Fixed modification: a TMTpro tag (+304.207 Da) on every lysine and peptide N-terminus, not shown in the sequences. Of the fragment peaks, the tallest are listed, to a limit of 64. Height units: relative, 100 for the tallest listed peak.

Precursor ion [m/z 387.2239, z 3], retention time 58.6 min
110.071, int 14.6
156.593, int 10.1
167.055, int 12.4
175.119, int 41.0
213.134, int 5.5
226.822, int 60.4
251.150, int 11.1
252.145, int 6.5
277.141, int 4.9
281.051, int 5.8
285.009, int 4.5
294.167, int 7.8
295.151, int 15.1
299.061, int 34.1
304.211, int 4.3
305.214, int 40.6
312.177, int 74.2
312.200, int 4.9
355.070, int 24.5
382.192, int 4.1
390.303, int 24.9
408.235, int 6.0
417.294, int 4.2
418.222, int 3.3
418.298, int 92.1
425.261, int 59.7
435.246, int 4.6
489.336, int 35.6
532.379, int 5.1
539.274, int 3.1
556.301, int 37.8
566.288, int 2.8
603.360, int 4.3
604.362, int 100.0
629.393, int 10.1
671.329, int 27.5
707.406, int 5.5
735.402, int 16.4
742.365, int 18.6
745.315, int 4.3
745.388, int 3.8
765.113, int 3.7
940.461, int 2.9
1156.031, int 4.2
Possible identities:
  LADMLHR: 99%
Mods: only the fixed ones | Chemical formula: C44[13C]7H87N13[15N]2O13S | Calculated mass: 1158.6504 Da | Precursor error: -0.5 ppm | Explained intensity: 75% | Organism: Bdellovibrio bacteriovorus | Order not shown by the fragments: none
Peak identities:
y1	175.119
y2	312.177
y2++	156.593
y3	425.261
y3++	213.134
y4	556.301
y5	671.329
y6	742.365
b1	418.298
b2	489.336
b3	604.362
b4	735.402
y2-H2O	294.167
y2-NH3	295.151
y3-NH3	408.235
y4-NH3	539.274
a1	390.303
a4	707.406
int(LH)	251.150
int(MLH)	382.192
Imm-H	110.071
intact tag	305.214

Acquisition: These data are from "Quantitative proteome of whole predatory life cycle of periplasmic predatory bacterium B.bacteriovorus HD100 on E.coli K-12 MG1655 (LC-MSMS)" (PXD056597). Source organism: Bdellovibrio bacteriovorus HD100. Digestion was done with trypsin. Acquired on Orbitrap Fusion Lumos.